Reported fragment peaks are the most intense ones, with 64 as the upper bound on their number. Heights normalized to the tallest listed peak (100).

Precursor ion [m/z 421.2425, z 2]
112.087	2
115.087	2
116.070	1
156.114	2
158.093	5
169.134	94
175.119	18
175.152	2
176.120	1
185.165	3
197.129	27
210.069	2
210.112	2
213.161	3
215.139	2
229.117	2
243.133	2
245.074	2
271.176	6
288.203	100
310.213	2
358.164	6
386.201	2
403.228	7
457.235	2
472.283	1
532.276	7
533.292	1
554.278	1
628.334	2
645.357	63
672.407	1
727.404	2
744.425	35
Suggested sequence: PVLEDLR
P(correct): 0.99
Mods: none | Explained intensity: 96% | Cleavages seen: 6 of 6 | Protein's organism: Bos taurus | Precursor neutral mass: 840.470 Da | Residues whose order the peaks leave open: none
Identified fragments:
- Imm-R-NH3, 112.087
- y1-NH3+, 158.093
- a2+, 169.134
- y1+, 175.119
- internal VL-CO, 185.165
- b2+, 197.129
- internal VL, 213.161
- internal LE-CO, 215.139
- internal DL, 229.117
- internal LE, 243.133
- y2-NH3+, 271.176
- y2+, 288.203
- b3+, 310.213
- internal LED, 358.164
- y3-NH3+, 386.201
- y3+, 403.228
- y4+, 532.276
- b5+, 554.278
- y5-NH3+, 628.334
- y5+, 645.357
- y6-NH3+, 727.404
- y6+, 744.425

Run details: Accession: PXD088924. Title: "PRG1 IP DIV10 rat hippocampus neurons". The sample analysed here came from Rattus norvegicus. Enzyme: trypsin. Mass spectrometer: Q Exactive HF-X. Note that fragments of known charge are reported as if singly charged.